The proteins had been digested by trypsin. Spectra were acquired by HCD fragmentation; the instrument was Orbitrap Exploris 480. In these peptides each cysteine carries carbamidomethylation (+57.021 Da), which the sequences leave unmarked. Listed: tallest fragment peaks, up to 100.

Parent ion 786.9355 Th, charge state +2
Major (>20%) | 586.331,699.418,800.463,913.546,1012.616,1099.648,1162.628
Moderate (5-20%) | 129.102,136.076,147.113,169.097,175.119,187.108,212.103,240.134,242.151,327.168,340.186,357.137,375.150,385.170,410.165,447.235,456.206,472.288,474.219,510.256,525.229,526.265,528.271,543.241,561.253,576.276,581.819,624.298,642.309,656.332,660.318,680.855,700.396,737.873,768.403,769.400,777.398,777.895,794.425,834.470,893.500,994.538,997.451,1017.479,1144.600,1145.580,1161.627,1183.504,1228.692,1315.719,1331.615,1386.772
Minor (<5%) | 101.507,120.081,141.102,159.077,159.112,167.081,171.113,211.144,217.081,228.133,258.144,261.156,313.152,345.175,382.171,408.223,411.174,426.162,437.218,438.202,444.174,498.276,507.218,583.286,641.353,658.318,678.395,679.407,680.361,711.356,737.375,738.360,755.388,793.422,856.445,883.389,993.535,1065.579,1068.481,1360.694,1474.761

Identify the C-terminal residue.
R = arginine.

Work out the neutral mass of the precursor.
Evaluating 2 × (m/z − 1.00728) gives 1571.856 Da.

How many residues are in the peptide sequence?
It has 15 residues.

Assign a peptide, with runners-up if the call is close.
VSASESVITINPTVR
Confidence: 99%
Could also be: none

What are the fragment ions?
* 159.077 = int. SA
* 159.112 = a2
* 169.097 = b2-H2O
* 175.119 = y1
* 187.108 = b2
* 212.103 = int. NP
* 217.081 = int. SE
* 228.133 = int. IN
* 240.134 = b3-H2O
* 258.144 = b3
* 313.152 = int. NPT
* 327.168 = b4-H2O
* 345.175 = b4
* 375.150 = int. SASE
* 456.206 = b5-H2O
* 472.288 = y4
* 474.219 = b5
* 543.241 = b6-H2O
* 561.253 = b6
* 586.331 = y5
* 642.309 = b7-H2O
* 660.318 = b7
* 699.418 = y6
* 755.388 = b8-H2O
* 800.463 = y7
* 856.445 = b9-H2O
* 913.546 = y8
* 1012.616 = y9
* 1099.648 = y10
* 1228.692 = y11
* 1315.719 = y12
* 1386.772 = y13

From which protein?
O-Glycosyl hydrolase family 30 (BILFYP9_03990, A0A6N2WZV6, Bacteroides intestinalis), residues 60 to 74 (other genes whose proteins hold it: 5).

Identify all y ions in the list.
y1, y4, y5, y6, y7, y8, y9, y10, y11, y12 and y13.

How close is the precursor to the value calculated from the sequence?
From the calculated m/z, 786.9332, an error of +2.9 ppm follows.

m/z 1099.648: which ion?
The identity of the m/z 1099.648 peak is y10: the last 10 residues (SVITINPTVR), charge 1+.